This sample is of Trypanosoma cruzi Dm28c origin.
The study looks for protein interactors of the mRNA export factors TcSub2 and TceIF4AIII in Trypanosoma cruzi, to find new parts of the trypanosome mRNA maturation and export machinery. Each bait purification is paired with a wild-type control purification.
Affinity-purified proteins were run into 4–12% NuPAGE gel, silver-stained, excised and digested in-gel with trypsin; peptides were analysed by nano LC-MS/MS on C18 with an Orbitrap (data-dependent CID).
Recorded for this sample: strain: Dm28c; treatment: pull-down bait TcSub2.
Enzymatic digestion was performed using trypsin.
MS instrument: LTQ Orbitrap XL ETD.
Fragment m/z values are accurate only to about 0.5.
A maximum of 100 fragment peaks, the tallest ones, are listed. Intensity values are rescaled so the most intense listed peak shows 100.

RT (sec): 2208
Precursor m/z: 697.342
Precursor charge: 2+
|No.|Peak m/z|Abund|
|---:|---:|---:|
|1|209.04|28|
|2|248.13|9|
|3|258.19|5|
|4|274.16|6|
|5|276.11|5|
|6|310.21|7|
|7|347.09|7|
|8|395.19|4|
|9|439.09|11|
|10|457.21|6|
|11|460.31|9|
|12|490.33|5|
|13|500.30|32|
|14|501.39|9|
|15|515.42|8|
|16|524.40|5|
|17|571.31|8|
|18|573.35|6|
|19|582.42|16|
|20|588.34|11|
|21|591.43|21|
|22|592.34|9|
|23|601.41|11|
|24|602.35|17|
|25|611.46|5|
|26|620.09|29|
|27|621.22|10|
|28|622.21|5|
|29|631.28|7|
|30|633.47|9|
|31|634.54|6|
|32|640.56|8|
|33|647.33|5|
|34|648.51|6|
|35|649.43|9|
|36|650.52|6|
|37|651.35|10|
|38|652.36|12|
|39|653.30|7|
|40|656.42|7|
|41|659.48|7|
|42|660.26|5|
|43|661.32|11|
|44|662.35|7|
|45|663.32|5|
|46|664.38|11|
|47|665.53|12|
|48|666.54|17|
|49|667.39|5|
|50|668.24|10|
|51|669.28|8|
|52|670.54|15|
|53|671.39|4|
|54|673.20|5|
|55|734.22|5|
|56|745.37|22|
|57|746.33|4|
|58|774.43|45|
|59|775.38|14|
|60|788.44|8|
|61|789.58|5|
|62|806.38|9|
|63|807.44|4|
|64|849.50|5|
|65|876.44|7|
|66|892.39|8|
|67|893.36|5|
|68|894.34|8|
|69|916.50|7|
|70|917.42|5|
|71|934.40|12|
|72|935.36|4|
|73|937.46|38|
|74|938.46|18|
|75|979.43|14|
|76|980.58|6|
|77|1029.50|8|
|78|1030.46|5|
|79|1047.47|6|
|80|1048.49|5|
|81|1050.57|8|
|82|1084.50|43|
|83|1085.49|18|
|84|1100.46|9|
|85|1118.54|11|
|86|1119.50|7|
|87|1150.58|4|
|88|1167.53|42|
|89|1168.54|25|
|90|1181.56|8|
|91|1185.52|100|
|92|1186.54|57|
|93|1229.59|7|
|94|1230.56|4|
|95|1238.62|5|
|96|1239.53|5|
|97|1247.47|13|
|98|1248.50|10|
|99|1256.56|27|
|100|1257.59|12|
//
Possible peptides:
- HATFYGEQLAEK (firm)
Chemical formula: C63H92N16O20
Monoisotopic mass: 1392.6674 Da
Intensity explained: 51%
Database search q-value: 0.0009
Peak identities:
209.04 → b2
276.11 → y2
310.21 → b3
347.09 → y3
439.09 → b4-H2O
457.21 → b4
460.31 → y4
571.31 → y5-NH3
588.34 → y5
774.43 → y7
775.38 → y7 isotope
806.38 → b7
807.44 → b7 isotope
934.40 → b8
935.36 → b8 isotope
937.46 → y8
938.46 → y8 isotope
1029.50 → b9-H2O
1047.47 → b9
1048.49 → b9 isotope
1084.50 → y9
1085.49 → y9 isotope
1100.46 → b10-H2O
1118.54 → b10
1119.50 → b10 isotope
1167.53 → y10-H2O
1185.52 → y10
1186.54 → y10 isotope
1229.59 → b11-H2O
1238.62 → y11-H2O
1239.53 → y11-NH3
1247.47 → b11
1248.50 → b11 isotope
1256.56 → y11
1257.59 → y11 isotope